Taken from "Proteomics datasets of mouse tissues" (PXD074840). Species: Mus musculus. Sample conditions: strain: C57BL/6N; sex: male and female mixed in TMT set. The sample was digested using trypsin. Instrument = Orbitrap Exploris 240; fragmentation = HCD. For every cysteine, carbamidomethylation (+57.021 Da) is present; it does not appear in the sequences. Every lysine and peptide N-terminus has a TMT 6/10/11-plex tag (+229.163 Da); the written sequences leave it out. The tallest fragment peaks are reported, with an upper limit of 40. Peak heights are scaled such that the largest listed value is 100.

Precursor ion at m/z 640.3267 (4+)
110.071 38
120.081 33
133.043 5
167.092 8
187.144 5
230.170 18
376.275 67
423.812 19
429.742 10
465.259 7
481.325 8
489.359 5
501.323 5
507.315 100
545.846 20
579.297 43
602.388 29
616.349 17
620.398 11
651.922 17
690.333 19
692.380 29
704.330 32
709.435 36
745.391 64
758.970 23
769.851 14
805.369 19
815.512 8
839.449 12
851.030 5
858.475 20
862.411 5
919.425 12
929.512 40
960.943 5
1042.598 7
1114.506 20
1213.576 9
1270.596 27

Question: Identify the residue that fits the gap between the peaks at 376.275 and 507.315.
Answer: With a residue mass of 131.040, methionine (M) matches the gap of 131.040.

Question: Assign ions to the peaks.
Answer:
mz,ion
110.071,imm(H)
120.081,imm(F)
133.043,imm(C(cam))
230.170,cleaved tag
376.275,y1
507.315,y2
579.297,b3
602.388,y3-18
620.398,y3
692.380,b4
704.330,b10^2+
769.851,b11^2+
805.369,b12^2+
839.449,b5
919.425,b14^2+
960.943,b15-18^2+
1114.506,b7
1213.576,b8
1270.596,b9

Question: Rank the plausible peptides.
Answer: SFDIFCDVGHMALDTLMK
Assignment confidence: confident, 99%
Looks chimeric with: SLADELALVDVLEDKLK (4+, m/z 640.39): y2 489.359, b3 501.323, b4 616.349, b5 745.391, b6 858.475, b7 929.512, b8 1042.598